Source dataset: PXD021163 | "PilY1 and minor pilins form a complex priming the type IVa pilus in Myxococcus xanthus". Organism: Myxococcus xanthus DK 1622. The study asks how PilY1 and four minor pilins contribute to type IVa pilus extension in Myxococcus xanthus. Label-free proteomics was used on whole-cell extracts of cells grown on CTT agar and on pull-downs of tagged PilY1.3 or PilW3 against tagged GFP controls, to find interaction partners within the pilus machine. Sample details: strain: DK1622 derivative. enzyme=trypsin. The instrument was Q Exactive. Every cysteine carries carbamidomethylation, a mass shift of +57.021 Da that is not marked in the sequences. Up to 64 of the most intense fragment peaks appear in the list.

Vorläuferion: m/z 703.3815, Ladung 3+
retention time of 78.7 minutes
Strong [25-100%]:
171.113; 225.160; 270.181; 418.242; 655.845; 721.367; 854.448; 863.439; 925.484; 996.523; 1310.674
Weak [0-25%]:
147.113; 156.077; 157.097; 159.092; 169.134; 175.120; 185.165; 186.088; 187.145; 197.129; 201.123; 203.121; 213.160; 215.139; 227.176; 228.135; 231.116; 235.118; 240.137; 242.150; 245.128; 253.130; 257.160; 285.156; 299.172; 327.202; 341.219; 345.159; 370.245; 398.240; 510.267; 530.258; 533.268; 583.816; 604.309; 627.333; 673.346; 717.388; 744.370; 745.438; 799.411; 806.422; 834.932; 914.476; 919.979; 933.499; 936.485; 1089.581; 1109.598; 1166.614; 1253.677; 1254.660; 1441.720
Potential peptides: {"VAVLGAGVMGSGIAAHLAN[Deamidated]SGVR": "99%"}
Mods: deamidation on N19
Theoretical neutral mass: 2107.1208 Da
Precursor error: +0.9 ppm
Intensity explained: 75%
Bonds covered: 18 of 22
From protein: 3-hydroxyacyl-CoA dehydrogenase (MXAN_5136, Q1D233)
Protein's organism: Myxococcus xanthus
Residues whose order the peaks leave open: V1-A2, G7-V8, S20-V22
Fragment annotation: b2 171.113; b3 270.181; y4 418.242; y10 996.523; y15(2+) 721.367; y19(2+) 863.439; y14 1310.674; y8 854.448; y14(2+) 655.845; y9 925.484; y17(2+) 799.411; y1 175.120; y7 717.388; VL-CO internal 185.165; y6 604.309; y15 1441.720; y2-NH3 257.160; GAGV internal 285.156; LGAG internal 299.172; y12 1166.614; VL internal 213.160; y20(2+) 919.979; AGV internal 228.135; VM-CO internal 203.121; AVLG internal 341.219; GAG internal 186.088; y18(2+) 834.932; GVMG internal 345.159; y13(2+) 627.333; y11 1109.598; y5 533.268; VM internal 231.116; LGA internal 242.150; y12(2+) 583.816; GV internal 157.097